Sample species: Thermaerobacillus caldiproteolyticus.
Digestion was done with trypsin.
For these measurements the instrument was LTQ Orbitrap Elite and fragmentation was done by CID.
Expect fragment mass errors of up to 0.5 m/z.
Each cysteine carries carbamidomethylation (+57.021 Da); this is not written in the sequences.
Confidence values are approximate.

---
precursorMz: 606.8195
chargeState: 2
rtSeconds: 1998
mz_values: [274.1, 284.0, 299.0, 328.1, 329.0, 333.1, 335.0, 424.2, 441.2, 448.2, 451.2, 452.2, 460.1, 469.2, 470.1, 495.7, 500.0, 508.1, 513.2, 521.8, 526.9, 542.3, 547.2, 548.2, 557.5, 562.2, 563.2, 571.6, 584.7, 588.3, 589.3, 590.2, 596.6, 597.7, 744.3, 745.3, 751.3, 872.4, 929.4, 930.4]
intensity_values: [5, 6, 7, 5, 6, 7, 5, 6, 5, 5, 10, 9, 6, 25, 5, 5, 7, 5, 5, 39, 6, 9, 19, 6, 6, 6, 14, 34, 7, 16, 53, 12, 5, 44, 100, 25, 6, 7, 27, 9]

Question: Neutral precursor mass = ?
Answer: A neutral mass of 1211.624 Da follows from (m/z − 1.00728) × 2.

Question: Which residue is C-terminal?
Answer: Residue: arginine (R).

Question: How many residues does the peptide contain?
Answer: 12 residues long.

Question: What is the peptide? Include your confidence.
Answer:
- VAIGQPQADGTR, probability 0.99

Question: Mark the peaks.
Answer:
- 333.1: y3
- 448.2: y4
- 744.3: y7
- 872.4: y8
- 929.4: y9
- 521.8: y10++
- 284.0: b3
- 469.2: b5
- 451.2: b5-H2O
- 441.2: a5
- 597.7: precursor-H2O++
- 470.1: b5 isotope
- 745.3: y7 isotope
- 930.4: y9 isotope

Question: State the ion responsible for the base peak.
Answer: The annotation at m/z 744.3 is y7, which stands for the last 7 residues (PQADGTR), charge 1+.

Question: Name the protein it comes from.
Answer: Pyruvate carboxylase (HNR31_000896, A0A7V9Z4Z8), residues 1031 to 1042.